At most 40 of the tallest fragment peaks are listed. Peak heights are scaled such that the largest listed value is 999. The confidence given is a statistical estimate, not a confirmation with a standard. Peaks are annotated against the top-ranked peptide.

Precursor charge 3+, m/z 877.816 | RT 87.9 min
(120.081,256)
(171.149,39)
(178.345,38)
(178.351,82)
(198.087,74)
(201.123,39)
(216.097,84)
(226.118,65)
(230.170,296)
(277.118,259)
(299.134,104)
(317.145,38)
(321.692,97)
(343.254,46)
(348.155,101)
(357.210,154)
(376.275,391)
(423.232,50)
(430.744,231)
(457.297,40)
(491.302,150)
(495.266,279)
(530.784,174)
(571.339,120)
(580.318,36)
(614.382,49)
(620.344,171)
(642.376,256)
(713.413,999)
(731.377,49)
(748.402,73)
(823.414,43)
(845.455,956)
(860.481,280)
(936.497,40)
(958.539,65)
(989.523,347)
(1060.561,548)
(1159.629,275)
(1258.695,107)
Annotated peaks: 376.28 -> y1, 491.30 -> y2, 620.34 -> y3, 748.40 -> y4, 845.46 -> y5, 423.23 -> y5++, 958.54 -> y6, 343.25 -> b1, 457.30 -> b2, 571.34 -> b3, 642.38 -> b4, 713.41 -> b5, 860.48 -> b6, 989.52 -> b7, 1060.56 -> b8, 1159.63 -> b9, 1258.70 -> b10, 731.38 -> y4-NH3, 614.38 -> a4, 198.09 -> int. TN-H2O, 201.12 -> int. VT, 216.10 -> int. TN, 226.12 -> int. PQ, 277.12 -> int. FE, 299.13 -> int. TNT-H2O, 317.15 -> int. TNT, 348.16 -> int. AFE, 120.08 -> imm. F, 230.17 -> cleaved tag
Best candidate: (+229.16)-INNAAFEAVVVTNTIPQEDK(+229.16)
P(correct): 0.99
Chemical formula: C111[13C]8H193N27[15N]2O37
Theoretical neutral mass: 2630.4321 Da
Bonds covered: 16 of 19
Protein match: Ribose-phosphate pyrophosphokinase 2 (PRPS2, P11908)
Order not fixed by the main ion series: V11-T14

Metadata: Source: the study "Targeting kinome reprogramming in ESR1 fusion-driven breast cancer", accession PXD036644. Organisms in this study: Homo sapiens and Mus musculus. Experimental condition: material: patient-derived xenograft tumor; clinical group: ER-positive breast cancer; fraction: 04. Digest: trypsin. The peptide ions were fragmented by HCD; the mass spectrometer was LTQ Orbitrap.